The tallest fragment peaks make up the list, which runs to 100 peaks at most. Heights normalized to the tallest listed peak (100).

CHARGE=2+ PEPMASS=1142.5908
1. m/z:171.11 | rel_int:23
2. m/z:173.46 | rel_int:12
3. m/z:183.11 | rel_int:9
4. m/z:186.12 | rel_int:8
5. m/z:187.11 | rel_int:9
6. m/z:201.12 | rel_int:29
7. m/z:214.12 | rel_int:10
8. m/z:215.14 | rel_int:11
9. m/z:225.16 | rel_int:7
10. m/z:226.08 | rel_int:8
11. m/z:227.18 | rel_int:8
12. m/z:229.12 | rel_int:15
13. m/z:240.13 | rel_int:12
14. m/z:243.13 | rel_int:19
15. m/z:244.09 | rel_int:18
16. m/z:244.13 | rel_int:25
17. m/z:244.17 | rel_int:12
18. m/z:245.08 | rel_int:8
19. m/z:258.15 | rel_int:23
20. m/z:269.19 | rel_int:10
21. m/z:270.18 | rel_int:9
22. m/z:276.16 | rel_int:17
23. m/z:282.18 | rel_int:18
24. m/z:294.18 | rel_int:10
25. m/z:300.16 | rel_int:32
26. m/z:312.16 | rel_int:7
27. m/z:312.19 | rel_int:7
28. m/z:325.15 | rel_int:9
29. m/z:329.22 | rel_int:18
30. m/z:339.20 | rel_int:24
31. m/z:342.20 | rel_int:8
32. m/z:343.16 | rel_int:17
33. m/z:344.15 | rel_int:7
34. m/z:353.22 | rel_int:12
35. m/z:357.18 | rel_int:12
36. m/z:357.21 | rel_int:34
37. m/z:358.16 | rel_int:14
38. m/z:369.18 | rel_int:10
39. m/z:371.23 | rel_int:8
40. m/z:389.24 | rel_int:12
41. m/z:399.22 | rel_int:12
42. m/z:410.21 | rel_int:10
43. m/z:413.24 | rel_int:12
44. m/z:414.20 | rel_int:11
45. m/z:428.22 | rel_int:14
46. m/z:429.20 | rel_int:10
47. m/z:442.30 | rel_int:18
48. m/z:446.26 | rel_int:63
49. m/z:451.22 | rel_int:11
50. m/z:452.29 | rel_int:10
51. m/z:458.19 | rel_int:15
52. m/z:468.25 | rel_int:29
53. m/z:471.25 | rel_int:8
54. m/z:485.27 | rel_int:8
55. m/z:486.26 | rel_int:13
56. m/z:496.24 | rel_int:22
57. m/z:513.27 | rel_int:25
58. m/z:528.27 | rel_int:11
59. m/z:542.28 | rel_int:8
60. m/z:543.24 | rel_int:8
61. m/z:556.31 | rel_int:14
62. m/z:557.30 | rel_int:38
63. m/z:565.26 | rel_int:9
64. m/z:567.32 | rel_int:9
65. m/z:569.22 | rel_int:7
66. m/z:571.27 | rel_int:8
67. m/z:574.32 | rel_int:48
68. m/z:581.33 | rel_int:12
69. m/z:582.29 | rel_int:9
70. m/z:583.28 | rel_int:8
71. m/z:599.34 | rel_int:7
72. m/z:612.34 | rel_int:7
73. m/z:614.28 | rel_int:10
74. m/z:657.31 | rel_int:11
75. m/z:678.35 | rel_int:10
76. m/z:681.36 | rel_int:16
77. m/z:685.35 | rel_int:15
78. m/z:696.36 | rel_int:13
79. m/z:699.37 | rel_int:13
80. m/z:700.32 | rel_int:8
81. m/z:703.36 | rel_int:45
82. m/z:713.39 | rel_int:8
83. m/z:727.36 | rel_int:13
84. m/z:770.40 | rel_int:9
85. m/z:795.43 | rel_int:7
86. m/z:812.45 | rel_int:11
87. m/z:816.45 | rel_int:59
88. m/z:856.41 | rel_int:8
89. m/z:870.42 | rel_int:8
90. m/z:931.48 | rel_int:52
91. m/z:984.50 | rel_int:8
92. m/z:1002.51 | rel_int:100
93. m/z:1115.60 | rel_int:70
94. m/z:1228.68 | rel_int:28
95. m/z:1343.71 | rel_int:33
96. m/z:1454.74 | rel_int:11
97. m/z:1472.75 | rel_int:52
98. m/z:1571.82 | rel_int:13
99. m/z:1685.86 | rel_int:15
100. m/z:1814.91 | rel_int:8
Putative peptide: LSVGLENVEDIIADLEQGLEK
How sure: 90%
PTMs: none; Elemental formula: C99H166N24O37; Theoretical neutral mass: 2283.1846 Da; Error: -7.7 ppm; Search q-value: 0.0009; Measured neutral mass: 2283.167 Da; Residues whose order the peaks leave open: L1-S2, V3-G4, E20-K21
Annotated peaks: y2 = 276.16, y3 = 389.24, y4 = 446.26, y5 = 574.32, y6 = 703.36, y7 = 816.45, y8 = 931.48, y9 = 1002.51, y10 = 1115.60, y11 = 1228.68, y12 = 1343.71, y13 = 1472.75, y14 = 1571.82, y15 = 1685.86, y16 = 1814.91, b2 = 201.12, b4 = 357.21, b6 = 599.34, b7 = 713.39, b8 = 812.45, y2-H2O = 258.15, y3-H2O = 371.23, y5-H2O = 556.31, y5-NH3 = 557.30, y6-H2O = 685.35, y9-H2O = 984.50, y13-H2O = 1454.74, b2-H2O = 183.11, b3-H2O = 282.18, b4-H2O = 339.20, b5-H2O = 452.29, b6-H2O = 581.33, b7-NH3 = 696.36, b8-NH3 = 795.43, a4 = 329.22, int. GL = 171.11, int. NV-CO = 186.12, int. SV = 187.11, int. NV = 214.12, int. LE-CO = 215.14, int. EN-H2O = 226.08, int. II = 227.18, int. VE = 229.12, int. LE = 243.13, int. EN = 244.09, int. SVG = 244.13, int. ED = 245.08, int. VGL = 270.18, int. GLE = 300.16, int. ENV-H2O = 325.15, int. DII = 342.20, int. ENV = 343.16, int. VED = 344.15, int. LEN = 357.18, int. EDI = 358.16, int. VGLE = 399.22, int. DIIA = 413.24, int. GLEN = 414.20, int. LEQG = 428.22, int. ADLE = 429.20, int. NVED = 458.19, int. EDII = 471.25

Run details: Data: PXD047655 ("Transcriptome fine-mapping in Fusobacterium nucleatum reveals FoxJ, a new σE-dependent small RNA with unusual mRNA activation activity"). Source organism: Fusobacterium nucleatum subsp. nucleatum ATCC 23726. enzyme=trypsin. Fragmentation by HCD; spectra measured on Orbitrap Fusion.